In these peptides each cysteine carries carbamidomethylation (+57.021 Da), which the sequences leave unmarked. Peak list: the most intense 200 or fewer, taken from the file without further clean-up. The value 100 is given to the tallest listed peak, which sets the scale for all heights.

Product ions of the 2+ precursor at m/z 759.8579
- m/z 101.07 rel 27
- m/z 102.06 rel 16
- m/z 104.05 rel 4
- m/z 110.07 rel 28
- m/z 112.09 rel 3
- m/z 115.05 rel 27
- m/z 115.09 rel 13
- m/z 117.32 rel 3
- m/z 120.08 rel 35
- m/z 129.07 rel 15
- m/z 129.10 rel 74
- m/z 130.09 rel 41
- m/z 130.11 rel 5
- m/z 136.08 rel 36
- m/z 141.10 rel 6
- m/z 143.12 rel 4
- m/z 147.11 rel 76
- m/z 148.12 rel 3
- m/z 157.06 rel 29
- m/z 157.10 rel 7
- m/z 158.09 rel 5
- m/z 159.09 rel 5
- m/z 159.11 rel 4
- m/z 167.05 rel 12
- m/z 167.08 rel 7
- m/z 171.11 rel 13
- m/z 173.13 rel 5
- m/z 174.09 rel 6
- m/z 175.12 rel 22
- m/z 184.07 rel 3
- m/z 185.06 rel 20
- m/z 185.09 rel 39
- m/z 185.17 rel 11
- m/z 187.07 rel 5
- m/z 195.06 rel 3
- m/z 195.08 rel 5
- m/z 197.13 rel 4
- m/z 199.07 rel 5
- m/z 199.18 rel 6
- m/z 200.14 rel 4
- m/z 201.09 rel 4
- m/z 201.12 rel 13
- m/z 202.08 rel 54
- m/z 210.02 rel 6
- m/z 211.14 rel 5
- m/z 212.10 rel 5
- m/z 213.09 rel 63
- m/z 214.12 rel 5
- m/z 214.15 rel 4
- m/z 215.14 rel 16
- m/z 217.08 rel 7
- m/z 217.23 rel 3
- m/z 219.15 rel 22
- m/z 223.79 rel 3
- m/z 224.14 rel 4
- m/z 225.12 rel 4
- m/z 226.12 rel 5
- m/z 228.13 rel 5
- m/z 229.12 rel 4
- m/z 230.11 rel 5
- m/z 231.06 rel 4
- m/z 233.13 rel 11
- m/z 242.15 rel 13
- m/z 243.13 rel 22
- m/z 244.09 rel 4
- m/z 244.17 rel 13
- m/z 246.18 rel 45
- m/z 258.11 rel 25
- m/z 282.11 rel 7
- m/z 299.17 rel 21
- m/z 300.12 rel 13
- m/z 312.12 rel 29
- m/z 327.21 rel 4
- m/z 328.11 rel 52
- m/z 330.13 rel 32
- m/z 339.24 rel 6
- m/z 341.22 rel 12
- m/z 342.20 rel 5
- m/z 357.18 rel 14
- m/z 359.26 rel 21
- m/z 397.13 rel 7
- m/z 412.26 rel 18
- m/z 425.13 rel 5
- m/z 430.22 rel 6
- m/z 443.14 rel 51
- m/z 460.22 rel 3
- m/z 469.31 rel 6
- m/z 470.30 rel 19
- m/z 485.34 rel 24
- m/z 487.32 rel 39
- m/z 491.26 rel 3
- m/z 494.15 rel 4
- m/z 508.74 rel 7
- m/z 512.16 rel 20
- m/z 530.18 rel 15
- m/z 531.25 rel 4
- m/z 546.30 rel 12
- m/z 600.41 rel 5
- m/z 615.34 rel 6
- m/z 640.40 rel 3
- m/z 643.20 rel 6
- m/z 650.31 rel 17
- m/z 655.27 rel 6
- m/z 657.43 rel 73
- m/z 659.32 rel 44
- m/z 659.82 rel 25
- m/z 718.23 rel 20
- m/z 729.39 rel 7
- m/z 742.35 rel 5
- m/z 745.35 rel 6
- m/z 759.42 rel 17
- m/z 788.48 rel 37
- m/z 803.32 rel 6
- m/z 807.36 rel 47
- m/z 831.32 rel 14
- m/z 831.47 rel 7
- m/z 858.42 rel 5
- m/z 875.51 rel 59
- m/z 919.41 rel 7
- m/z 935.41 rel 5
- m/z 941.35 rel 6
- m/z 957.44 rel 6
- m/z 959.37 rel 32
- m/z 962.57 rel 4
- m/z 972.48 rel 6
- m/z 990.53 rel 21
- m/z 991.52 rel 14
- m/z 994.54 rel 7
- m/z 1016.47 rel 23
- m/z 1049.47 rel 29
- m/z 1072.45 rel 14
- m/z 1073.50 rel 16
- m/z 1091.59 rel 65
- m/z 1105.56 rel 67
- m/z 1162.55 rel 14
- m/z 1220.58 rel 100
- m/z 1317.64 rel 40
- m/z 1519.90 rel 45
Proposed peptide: SNPDDDSMGIQIVK [0.99]
PTMs: none
Molecular formula: C62H103N17O25S
Theoretical neutral mass: 1517.7032 Da
Error: -1.3 ppm
Cleavages seen: 12 of 13
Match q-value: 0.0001
Taxon: Homo sapiens
Residues whose order the peaks leave open: S1-N2
Peaks accounted for: 101.07: immonium Q | 104.05: immonium M | 129.10: y1-H2O | 130.09: y1-NH3 | 130.11: y1-H2O M+1 | 147.11: y1 | 148.12: y1 M+1 | 174.09: a2 | 184.07: b2-H2O | 185.06: b2-NH3 | 202.08: b2 | 246.18: y2 | 282.11: b3-NH3 | 328.11: internal-PDD | 341.22: internal-QIV | 359.26: y3 | 397.13: b4-NH3 | 412.26: internal-GIQI | 443.14: internal-PDDD | 469.31: y4-H2O | 470.30: y4-NH3 | 487.32: y4 | 512.16: b5-NH3 | 530.18: internal-PDDDS | 600.41: y5 | 640.40: y6-NH3 | 650.31: y12-H2O^2 | 657.43: y6 | 659.32: y12^2 | 788.48: y7 | 875.51: y8 | 990.53: y9 | 1105.56: y10 | 1220.58: y11 | 1317.64: y12

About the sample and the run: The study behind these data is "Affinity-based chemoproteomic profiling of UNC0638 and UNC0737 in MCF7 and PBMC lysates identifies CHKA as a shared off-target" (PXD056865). The sample under study is from Homo sapiens. Conditions of this sample: strain: MCF7; material: whole cell lysate; extract: affinity pull-down on immobilised UNC0965 (biotinylated UNC0638). The proteins were cleaved with trypsin. The experiment used Q Exactive as its mass spectrometer. Fragment m/z values are singly charged equivalents where a charge could be assigned, and as recorded otherwise.